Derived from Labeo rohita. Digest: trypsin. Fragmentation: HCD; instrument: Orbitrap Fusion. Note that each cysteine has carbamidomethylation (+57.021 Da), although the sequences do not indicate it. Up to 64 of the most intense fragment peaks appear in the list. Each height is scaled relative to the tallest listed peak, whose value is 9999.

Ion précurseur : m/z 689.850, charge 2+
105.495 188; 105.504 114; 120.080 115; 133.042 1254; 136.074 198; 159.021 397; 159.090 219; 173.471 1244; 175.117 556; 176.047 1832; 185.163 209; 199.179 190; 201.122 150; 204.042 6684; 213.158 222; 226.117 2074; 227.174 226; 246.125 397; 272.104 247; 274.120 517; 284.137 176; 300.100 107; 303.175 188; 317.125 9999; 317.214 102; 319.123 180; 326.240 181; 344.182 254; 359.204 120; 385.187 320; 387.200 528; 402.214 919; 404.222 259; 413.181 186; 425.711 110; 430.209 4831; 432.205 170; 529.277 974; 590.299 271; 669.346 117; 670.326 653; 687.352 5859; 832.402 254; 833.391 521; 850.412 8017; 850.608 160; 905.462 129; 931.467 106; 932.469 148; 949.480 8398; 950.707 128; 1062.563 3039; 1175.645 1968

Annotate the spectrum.
y1+ = 175.117; y2+ = 303.175; y3+ = 404.222; y4+ = 590.299; y5+ = 687.352; y5++ = 344.182; y6+ = 850.412; y6++ = 425.711; y7+ = 949.480; y8+ = 1062.563; y9+ = 1175.645; b1+ = 204.042; b2+ = 317.125; b3+ = 430.209; b4+ = 529.277; y5-H2O+ = 669.346; y5-NH3+ = 670.326; y6-H2O+ = 832.402; y6-NH3+ = 833.391; y7-H2O+ = 931.467; a1+ = 176.047; a3+ = 402.214; internal IV-CO = 185.163; internal LI-CO = 199.179; internal IV = 213.158; internal LI = 227.174; internal PW = 284.137; internal LIV = 326.240; internal PWT = 385.187; imm C(cam) = 133.042; imm Y = 136.074; imm W = 159.090

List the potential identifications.
(carb)-CLIVYPWTQR - 90%

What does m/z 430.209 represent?
You are looking at b3+ at m/z 430.209, which corresponds to the first 3 residues (CLI), charge 1+.

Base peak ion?
The annotation at m/z 317.125 is b2+, which stands for the first 2 residues (CL), charge 1+.

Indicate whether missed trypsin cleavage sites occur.
There are none.